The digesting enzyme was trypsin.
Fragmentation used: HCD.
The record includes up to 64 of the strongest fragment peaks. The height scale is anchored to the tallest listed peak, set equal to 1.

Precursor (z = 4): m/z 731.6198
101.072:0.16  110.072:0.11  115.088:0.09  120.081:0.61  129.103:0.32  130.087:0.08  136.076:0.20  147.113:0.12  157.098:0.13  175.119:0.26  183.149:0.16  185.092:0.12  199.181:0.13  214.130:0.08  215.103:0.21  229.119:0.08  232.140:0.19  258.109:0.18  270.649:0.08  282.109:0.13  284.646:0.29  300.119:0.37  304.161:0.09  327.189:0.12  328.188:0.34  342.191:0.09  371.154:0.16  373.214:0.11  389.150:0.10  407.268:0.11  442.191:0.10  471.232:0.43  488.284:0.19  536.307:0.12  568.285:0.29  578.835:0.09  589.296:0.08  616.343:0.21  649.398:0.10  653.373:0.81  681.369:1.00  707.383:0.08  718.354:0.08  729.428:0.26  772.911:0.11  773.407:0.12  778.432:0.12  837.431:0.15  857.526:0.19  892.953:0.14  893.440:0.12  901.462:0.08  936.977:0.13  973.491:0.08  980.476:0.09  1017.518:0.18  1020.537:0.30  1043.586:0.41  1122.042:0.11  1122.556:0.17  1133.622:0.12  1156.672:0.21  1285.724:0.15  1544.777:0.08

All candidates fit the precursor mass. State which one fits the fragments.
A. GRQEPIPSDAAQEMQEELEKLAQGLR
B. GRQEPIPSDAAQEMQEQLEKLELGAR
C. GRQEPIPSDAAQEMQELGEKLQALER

C

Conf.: near certain
Assignments: 175.119 y1; 304.161 y2; 488.284 y4; 616.343 y5; 729.428 y6; 857.526 y7; 1043.586 y9; 1156.672 y10; 578.835 y10^2+; 1285.724 y11; 772.911 y13^2+; 837.431 y14^2+; 901.462 y15^2+; 936.977 y16^2+; 214.130 b2; 342.191 b3; 471.232 b4; 568.285 b5; 284.646 b5^2+; 681.369 b6; 980.476 b9; 1122.556 b11; 892.953 y15-NH3^2+; 653.373 a6; 157.098 int PS-CO; 185.092 int PS; 258.109 int QE; 282.109 int PSD-H2O; 300.119 int PSD; 371.154 int PSDA; 389.150 int QEM; 442.191 int PSDAA; 101.072 imm. Q; 773.407 y13^2+ isotope